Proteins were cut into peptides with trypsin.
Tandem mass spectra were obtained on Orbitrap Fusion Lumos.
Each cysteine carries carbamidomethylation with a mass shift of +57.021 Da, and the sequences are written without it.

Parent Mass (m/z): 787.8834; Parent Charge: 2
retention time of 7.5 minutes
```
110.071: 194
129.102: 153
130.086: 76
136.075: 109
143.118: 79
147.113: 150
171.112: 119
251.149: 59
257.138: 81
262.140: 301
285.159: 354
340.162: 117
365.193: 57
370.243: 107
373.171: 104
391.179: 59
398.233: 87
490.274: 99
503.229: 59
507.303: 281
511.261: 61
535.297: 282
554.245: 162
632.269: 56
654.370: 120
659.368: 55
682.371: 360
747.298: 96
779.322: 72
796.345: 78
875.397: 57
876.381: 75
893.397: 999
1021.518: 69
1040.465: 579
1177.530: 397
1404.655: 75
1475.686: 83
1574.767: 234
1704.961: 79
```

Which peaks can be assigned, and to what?
m/z 147.113: y1
m/z 262.140: y2
m/z 391.179: y3
m/z 554.245: y4
m/z 796.345: y6
m/z 893.397: y7
m/z 1040.465: y8
m/z 1177.530: y9
m/z 1404.655: y11
m/z 1475.686: y12
m/z 171.112: b2
m/z 285.159: b3
m/z 535.297: b5
m/z 682.371: b6
m/z 1021.518: b9
m/z 511.261: b9++
m/z 129.102: y1-H2O
m/z 130.086: y1-NH3
m/z 373.171: y3-H2O
m/z 779.322: y6-NH3
m/z 143.118: a2
m/z 507.303: a5
m/z 654.370: a6
m/z 251.149: internal-LH
m/z 340.162: internal-PNQ
m/z 365.193: internal-NLH
m/z 632.269: internal-PNQYE
m/z 747.298: internal-PNQYED
m/z 110.071: imm. H
m/z 136.075: imm. Y

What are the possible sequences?
VANLHFPNQYEDK
Probability correct: 0.99

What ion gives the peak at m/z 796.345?
m/z 796.345 = y6; the last 6 residues (NQYEDK), charge 1+.

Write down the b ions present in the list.
b2, b3, b5, b6 and b9.